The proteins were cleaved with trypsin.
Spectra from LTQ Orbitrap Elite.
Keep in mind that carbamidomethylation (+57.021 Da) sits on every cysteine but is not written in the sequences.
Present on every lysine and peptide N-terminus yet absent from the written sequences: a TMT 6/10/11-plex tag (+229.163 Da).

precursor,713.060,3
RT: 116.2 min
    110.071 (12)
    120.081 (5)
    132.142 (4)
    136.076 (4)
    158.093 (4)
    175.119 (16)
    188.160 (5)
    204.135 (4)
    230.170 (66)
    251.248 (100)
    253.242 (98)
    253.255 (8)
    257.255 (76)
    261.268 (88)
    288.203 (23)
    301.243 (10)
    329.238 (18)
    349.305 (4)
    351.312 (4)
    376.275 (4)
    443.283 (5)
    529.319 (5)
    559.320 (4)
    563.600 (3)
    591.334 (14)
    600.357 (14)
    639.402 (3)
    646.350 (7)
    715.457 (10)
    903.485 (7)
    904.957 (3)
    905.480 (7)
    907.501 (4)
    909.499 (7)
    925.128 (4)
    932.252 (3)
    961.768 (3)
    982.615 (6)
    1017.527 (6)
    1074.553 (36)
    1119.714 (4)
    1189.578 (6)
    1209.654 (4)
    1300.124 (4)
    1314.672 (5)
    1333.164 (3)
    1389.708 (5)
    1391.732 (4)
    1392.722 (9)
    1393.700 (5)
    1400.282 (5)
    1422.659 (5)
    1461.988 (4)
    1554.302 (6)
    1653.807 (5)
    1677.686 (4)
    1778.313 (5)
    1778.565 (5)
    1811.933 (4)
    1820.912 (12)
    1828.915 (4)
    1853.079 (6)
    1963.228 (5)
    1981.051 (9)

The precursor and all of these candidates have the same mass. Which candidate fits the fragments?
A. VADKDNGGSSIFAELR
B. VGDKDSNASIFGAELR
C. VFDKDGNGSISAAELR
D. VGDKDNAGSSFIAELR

C - VFDKDGNGSISAAELR. Matches (b and y ions) = 4 for A, 4 for B, 10 for C and 4 for D.

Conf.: 99%
Peak annotations:
230.170  cleaved tag
1074.553  y11
288.203  y2
329.238  b1
175.119  y1
591.334  b3
301.243  a1
903.485  y9
646.350  y6
1017.527  y10
1189.578  y12
120.081  immonium F
559.320  y5
158.093  y1-NH3